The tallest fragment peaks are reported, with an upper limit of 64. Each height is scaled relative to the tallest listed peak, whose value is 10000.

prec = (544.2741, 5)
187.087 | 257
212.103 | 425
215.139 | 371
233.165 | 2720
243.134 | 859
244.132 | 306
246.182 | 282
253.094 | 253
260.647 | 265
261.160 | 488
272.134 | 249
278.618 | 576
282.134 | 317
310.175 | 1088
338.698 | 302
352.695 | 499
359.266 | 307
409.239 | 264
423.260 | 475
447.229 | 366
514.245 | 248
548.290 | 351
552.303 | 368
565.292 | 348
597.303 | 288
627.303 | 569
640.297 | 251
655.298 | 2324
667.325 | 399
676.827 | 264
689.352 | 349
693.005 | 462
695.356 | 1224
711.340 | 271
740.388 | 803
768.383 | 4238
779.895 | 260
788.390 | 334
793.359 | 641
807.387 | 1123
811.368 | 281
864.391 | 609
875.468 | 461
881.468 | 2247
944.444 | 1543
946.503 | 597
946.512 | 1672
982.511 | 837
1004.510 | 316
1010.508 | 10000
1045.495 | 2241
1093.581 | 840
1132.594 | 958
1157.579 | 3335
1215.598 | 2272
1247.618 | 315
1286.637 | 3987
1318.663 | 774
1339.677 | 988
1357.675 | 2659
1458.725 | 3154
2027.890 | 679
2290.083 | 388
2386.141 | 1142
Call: FIAPNVHDFTWAADKEYTHDIVK
Certainty: 99%
Competing matches: none
Mass error: +2.0 ppm | Precursor neutral mass: 2716.334 Da | Order not shown by the fragments: F1-I2, P4-T10, Y17-D20, V22-K23
Marked peaks: 233.165 = a2 | 246.182 = y2 | 261.160 = b2 | 359.266 = y3 | 695.356 = y12(2+) | 779.895 = y13-NH3(2+) | 788.390 = y13(2+) | 875.468 = y7 | 1004.510 = y8 | 1045.495 = b18-NH3(2+) | 1132.594 = y9 | 1247.618 = y10 | 1318.663 = y11 | 2386.141 = y20

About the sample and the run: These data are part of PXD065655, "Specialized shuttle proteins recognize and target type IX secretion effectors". Sample: Flavobacterium johnsoniae. Sample details: strain: CJ1827 (streptomycin-resistant derivative of ATCC 17061); material: cell lysate; medium: Casitone Yeast Extract (CYE); extract: anti-GFP co-immunoprecipitation after DSSO cross-linking. Proteins were subjected to digestion with trypsin. Tandem mass spectra were obtained on Q Exactive Plus. Multiply charged fragments may be listed at their singly charged m/z, since the data were charge-deconvoluted.